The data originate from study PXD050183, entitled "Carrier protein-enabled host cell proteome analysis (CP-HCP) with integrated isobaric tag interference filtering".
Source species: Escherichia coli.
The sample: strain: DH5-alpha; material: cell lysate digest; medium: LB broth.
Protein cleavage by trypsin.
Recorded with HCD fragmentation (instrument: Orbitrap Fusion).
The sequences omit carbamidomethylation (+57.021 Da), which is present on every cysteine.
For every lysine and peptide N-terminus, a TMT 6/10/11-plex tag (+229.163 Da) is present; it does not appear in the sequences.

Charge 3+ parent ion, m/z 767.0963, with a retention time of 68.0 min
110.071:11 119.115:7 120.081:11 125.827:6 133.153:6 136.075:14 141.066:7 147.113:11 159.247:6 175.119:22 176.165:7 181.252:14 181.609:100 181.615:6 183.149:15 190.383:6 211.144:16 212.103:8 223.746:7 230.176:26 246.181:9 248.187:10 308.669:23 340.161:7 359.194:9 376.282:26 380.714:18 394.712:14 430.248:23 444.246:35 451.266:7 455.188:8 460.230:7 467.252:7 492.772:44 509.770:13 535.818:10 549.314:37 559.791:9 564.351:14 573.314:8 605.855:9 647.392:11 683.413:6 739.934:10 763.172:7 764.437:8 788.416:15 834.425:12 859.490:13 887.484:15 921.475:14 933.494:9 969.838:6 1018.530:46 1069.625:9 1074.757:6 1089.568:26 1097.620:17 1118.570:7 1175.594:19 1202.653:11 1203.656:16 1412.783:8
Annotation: {"y1 +R": 175.119, "y3 +YL": 451.266, "y4 +I": 564.351, "y7 +NQD": 921.475, "y8 +P": 1018.530, "y8^2+": 509.770, "y9 +A": 1089.568, "y10 +L": 1202.653, "y12 +PL": 1412.783, "b3^2+ +RDD": 308.669, "b4^2+ +T": 359.194, "b5 +A": 788.416, "b5^2+": 394.712, "b6 +V": 887.484, "b6^2+": 444.246, "b7^2+ +P": 492.772, "b8 +L": 1097.620, "b8^2+": 549.314, "b9^2+ +L": 605.855, "a6": 859.490, "a8": 1069.625, "int(PL-CO)": 183.149, "int(PL)": 211.144, "int(PN)": 212.103, "int(PNQ)": 340.161, "int(PNQD)": 455.188, "imm Y": 136.075, "y10 isotope": 1203.656}
ID: RDDTAVPLLAPNQDIYLR (confidence 0.99)
Modifications: only the fixed ones; Precursor error: +5.9 ppm; Bonds covered: 12 of 17; Protein match: Protein HemX (hemX, P09127); Species: Escherichia coli; Measured neutral mass: 2298.267 Da; Order taken from the database: R1-D3, N12-D14, Y16-L17